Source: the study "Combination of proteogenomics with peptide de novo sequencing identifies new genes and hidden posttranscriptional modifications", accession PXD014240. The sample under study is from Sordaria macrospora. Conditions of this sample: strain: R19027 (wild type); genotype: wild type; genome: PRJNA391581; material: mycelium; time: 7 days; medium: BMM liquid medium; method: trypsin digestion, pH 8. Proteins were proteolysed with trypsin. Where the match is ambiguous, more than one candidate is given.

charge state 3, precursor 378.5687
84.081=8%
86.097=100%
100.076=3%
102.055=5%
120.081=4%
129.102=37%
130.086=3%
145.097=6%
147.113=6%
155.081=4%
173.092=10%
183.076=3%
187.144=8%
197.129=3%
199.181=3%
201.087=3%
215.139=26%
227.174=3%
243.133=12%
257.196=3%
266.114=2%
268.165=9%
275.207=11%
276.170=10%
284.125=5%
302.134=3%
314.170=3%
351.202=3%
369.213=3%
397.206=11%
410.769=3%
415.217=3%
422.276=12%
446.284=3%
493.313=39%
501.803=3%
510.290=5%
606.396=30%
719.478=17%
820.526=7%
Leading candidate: LEATLLAFKK [99%]
Chemical formula: C54H92N12O14; Matched intensity: 93%; Organism: Sordaria macrospora; Precursor neutral mass: 1132.684 Da
Assigned peaks:
| m/z | ion |
|---|---|
| 147.113 | y1 |
| 275.207 | y2 |
| 422.276 | y3 |
| 493.313 | y4 |
| 606.396 | y5 |
| 719.478 | y6 |
| 820.526 | y7 |
| 410.769 | y7^2 |
| 446.284 | y8^2 |
| 243.133 | b2 |
| 314.170 | b3 |
| 415.217 | b4 |
| 129.102 | y1-18 |
| 130.086 | y1-17 |
| 257.196 | y2-18 |
| 501.803 | y9-18^2 |
| 397.206 | b4-18 |
| 510.290 | b5-18 |
| 215.139 | a2 |
| 145.097 | AT-28 internal |
| 155.081 | AT-18 internal |
| 173.092 | AT internal |
| 183.076 | EA-18 internal |
| 199.181 | LL-28 internal |
| 201.087 | EA internal |
| 227.174 | LL internal |
| 276.170 | FK internal |
| 284.125 | EAT-18 internal |
| 302.134 | EAT internal |
| 84.081 | imm. K-17 |
| 86.097 | imm. L/I |
| 102.055 | imm. E |
| 120.081 | imm. F |